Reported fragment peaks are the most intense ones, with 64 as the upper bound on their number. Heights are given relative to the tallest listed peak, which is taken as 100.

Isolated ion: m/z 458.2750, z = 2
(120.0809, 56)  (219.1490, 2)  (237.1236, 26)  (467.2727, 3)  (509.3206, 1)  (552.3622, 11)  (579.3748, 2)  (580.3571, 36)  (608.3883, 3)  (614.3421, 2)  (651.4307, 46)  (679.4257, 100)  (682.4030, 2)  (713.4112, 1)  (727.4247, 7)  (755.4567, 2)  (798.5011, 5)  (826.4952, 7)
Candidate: APRAALVFA (0.99)
Modified residues: none | Chemical formula: C43H70N12O10 | Monoisotopic mass: 914.5338 Da | Intensity explained: 95% | Backbone bonds with an ion: 4 of 8 | From protein: Transmembrane protein 154 (TMEM154, Q6P9G4) | Protein positions: 3-11 | Protein's organism: Homo sapiens | Residues the ladder does not order: A1-A5
Matched peaks:
  237.1236 y2+
  467.2727 b5+
  580.3571 b6+
  679.4257 b7+
  826.4952 b8+
  552.3622 a6+
  651.4307 a7+
  798.5011 a8+
  509.3206 PRAAL internal
  608.3883 PRAALV internal
  120.0809 immonium F

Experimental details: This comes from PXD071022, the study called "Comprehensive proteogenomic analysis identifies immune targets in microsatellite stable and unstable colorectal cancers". Organism of origin: Homo sapiens. Sample conditions: material: primary tumor tissue (large intestine); clinical group: mucinous adenocarcinoma; extract: HLA class I peptides (W6/32 immunoprecipitation). No enzymatic digestion preceded the measurement of these peptides. The measurements were made on Orbitrap Ascend.